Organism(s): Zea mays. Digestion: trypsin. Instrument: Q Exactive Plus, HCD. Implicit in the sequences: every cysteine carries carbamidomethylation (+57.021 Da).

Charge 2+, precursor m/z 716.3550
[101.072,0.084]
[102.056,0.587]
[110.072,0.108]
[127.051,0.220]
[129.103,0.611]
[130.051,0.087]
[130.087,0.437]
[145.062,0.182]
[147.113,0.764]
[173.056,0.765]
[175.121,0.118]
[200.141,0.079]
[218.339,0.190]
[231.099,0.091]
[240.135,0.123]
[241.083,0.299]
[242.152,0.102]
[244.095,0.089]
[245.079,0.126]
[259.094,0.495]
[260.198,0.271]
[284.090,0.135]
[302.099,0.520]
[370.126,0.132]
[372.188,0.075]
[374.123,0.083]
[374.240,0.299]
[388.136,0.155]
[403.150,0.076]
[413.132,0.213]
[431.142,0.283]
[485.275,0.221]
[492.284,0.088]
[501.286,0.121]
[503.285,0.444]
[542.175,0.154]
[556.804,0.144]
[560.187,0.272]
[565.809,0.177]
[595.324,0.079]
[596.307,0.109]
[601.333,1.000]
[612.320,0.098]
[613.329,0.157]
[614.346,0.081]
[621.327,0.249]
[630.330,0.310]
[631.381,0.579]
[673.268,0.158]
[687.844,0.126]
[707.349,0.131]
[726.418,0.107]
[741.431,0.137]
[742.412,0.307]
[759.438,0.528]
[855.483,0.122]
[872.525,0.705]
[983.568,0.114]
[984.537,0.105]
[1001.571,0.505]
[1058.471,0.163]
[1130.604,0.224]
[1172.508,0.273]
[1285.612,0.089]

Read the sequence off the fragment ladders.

The neutral mass calculated from the precursor m/z 716.3550 and charge 2+ is 1430.695 Da.

y-ion series, C-terminus onward, starting at 19.018 (water plus a proton):
y1 147.113: +128.095 = K
y2 260.198: +113.085 = L/I
y3 374.240: +114.042 = N
y4 503.285: +129.045 = E
y5 631.381: +128.096 = K
y6 759.438: +128.057 = Q
y7 872.525: +113.087 = L/I
y8 1001.571: +129.046 = E
y9 1130.604: +129.033 = E
From the last y ion up to MH+: 301.10 = a mass that would fit D + W

b ladder from the N-terminus, baseline proton = 1.007:
b2 173.056: +172.049 = a mass that would fit D + G
b3 302.099: +129.043 = E
b4 431.142: +129.043 = E
b5 560.187: +129.045 = E
b6 673.268: +113.081 = L/I
b? 1058.471: +385.203 = residues left unassigned
b? 1172.508: +114.037 = N
End of the b ladder to MH+ - H2O: 241.18 = a mass that would fit K + L/I

So far the sequence reads [gap 172.049]EEELQKENLK, with masses in place of the unread parts. Any L could be I.

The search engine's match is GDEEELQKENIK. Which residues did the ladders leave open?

Gap 172.049 -> GD (172.048)
Total: 1430.689 Da calculated, 1430.695 Da from the precursor.

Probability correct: 99%
Ion assignments:
| m/z | ion |
|---|---|
| 101.072 | imm Q |
| 102.056 | imm E |
| 129.103 | y1-H2O |
| 130.087 | y1-NH3 |
| 145.062 | a2 |
| 147.113 | y1 |
| 173.056 | b2 |
| 231.099 | int EE-CO |
| 241.083 | int EE-H2O |
| 242.152 | int LQ |
| 244.095 | int EN |
| 245.079 | int DE |
| 259.094 | int EE |
| 260.198 | y2 |
| 284.090 | b3-H2O |
| 302.099 | b3 |
| 370.126 | int EEE-H2O |
| 372.188 | int KEN |
| 374.123 | int DEE |
| 374.240 | y3 |
| 388.136 | int EEE |
| 403.150 | a4 |
| 413.132 | b4-H2O |
| 431.142 | b4 |
| 485.275 | y4-H2O |
| 492.284 | y8-H2O 2+ |
| 501.286 | y8 2+ |
| 503.285 | y4 |
| 542.175 | b5-H2O |
| 556.804 | y9-H2O 2+ |
| 560.187 | b5 |
| 565.809 | y9 2+ |
| 621.327 | y10-H2O 2+ |
| 630.330 | y10 2+ |
| 631.381 | y5 |
| 673.268 | b6 |
| 687.844 | y11 2+ |
| 707.349 | p-H2O 2+ |
| 741.431 | y6-H2O |
| 742.412 | y6-NH3 |
| 759.438 | y6 |
| 872.525 | y7 |
| 984.537 | y8-NH3 |
| 1001.571 | y8 |
| 1058.471 | b9 |
| 1130.604 | y9 |
| 1172.508 | b10 |